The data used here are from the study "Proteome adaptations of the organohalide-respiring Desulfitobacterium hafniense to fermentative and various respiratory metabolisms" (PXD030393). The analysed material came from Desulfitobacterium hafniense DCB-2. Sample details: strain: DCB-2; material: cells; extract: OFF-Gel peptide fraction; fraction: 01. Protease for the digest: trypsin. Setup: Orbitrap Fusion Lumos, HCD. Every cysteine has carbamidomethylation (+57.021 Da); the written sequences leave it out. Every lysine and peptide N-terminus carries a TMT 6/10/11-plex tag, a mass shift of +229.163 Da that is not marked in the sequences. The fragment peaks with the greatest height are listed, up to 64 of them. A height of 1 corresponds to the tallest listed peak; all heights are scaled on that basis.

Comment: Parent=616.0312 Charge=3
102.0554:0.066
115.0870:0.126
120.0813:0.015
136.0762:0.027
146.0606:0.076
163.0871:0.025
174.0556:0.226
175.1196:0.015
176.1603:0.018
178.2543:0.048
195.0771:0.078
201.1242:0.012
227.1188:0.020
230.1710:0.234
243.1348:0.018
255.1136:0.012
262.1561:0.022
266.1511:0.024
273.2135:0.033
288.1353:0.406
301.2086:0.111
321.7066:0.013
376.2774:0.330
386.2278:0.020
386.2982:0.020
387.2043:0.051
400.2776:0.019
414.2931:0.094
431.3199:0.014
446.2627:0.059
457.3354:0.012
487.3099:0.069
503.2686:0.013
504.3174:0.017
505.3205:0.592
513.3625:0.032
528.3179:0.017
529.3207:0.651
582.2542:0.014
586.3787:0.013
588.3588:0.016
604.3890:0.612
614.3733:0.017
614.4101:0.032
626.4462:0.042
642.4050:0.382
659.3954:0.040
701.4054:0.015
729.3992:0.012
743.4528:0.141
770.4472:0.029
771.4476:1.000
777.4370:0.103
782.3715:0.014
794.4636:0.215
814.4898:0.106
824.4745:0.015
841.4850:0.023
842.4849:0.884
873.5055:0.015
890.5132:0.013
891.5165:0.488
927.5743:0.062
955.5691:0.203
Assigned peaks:
102.06 → immonium E
230.17 → tag ion
243.13 → internal LE
273.21 → a1
288.14 → internal PW(+3.99)
301.21 → b1
376.28 → y1
386.30 → a2
387.20 → internal PW(+3.99)V
414.29 → b2
446.26 → y5 2+
487.31 → y2-H2O
505.32 → y2
529.32 → b3
586.38 → y3-H2O
604.39 → y3
614.41 → a4
642.41 → b4
743.45 → a5
771.45 → b5
777.44 → y4-NH3
794.46 → y4
814.49 → a6
824.47 → b6-H2O
842.48 → b6
873.51 → y5-H2O
891.52 → y5
927.57 → a7
955.57 → b7
Peptide: ALDLEALPW(+3.99)VEK (prob. 0.90)
Mods: oxidation to kynurenine on W9
Intensity explained: 86%
Backbone bonds with an ion: 11 of 11
From protein: Phospho-2-dehydro-3-deoxyheptonate aldolase (Dhaf_3394, B8FPI0)
Protein positions: 50-61
Taxon: Desulfitobacterium hafniense
Neutral mass: 1845.072 Da